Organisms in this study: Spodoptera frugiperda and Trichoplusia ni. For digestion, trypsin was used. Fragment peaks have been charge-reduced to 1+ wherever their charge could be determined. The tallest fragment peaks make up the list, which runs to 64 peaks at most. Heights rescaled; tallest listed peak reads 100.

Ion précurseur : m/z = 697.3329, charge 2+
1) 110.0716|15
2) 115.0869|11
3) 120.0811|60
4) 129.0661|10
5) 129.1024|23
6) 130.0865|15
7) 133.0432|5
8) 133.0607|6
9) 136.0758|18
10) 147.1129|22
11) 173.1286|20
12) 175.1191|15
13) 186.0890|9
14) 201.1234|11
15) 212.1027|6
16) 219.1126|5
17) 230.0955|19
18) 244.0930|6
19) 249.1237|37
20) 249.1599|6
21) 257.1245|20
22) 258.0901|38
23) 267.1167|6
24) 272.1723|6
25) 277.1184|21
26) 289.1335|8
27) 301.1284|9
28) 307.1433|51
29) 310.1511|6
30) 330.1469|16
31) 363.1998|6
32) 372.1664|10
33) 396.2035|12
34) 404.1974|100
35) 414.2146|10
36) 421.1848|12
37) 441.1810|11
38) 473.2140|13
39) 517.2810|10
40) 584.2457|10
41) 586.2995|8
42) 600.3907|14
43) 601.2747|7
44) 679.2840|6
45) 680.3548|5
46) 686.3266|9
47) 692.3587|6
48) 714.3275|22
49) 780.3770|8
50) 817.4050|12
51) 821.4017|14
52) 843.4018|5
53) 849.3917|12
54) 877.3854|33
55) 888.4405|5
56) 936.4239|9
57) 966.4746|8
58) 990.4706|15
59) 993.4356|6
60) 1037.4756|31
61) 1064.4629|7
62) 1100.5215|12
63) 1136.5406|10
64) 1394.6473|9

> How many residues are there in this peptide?
11 residues in total.

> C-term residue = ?
Residue: lysine (K).

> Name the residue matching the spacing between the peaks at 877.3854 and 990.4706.
It works out to 113.0852, which fits leucine or isoleucine (L/I) (residue mass 113.0841).

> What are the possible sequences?
FEQTAHYIPC(+57.02)K - 0.99

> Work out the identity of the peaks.
immonium H	110.07
immonium F	120.08
y1-H2O	129.10
y1-NH3	130.09
immonium C(cam)	133.04
immonium Y	136.08
y1	147.11
int PC(+57.02)-CO	230.10
a2	249.12
int PC(+57.02)	258.09
b2	277.12
y2-H2O	289.13
int HY	301.13
y2	307.14
int TAH	310.15
int AHY	372.17
y3	404.20
int HYI	414.21
int TAHY	473.21
y4	517.28
a6	686.33
b6	714.33
y6	817.41
a7	849.39
b7	877.39
y7	888.44
b8	990.47
y9-NH3	1100.52

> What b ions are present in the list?
b2, b6, b7 and b8.